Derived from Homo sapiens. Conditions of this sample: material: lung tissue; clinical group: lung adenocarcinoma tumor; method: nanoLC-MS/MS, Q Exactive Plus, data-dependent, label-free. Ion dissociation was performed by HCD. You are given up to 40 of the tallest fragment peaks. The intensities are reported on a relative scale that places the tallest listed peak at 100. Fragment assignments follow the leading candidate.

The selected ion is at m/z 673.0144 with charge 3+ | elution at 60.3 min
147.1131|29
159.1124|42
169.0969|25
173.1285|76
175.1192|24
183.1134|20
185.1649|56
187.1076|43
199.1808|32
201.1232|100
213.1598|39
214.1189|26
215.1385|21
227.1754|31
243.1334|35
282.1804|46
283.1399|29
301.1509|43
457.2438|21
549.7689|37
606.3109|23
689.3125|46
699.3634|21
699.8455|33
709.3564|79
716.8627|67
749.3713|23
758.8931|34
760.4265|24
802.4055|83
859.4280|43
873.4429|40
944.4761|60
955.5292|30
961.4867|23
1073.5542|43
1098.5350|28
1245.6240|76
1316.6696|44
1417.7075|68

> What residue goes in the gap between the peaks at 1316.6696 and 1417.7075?
With a residue mass of 101.0477, threonine (T) matches the gap of 101.0379.

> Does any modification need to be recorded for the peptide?
Nope.

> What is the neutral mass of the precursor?
Taking the proton mass 1.00728 off the m/z and then multiplying by 3 gives 2016.021 Da.

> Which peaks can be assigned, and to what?
457.2438 y4 | 1245.6240 y11 | 1316.6696 y12 | 1417.7075 y13 | 709.3564 y13++ | 758.8931 y14++ | 802.4055 y15++ | 859.4280 y16++ | 606.3109 y17+++ | 201.1232 b2 | 944.4761 b10 | 183.1134 b2-H2O | 282.1804 b3-H2O | 173.1285 a2 | 159.1124 int SV-CO | 169.0969 int SV-H2O | 187.1076 int SV | 214.1189 int VN | 283.1399 int SVN-H2O | 301.1509 int SVN

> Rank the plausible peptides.
LSVNSVTAGDYSRPLHIST
Confidence: confident, 99%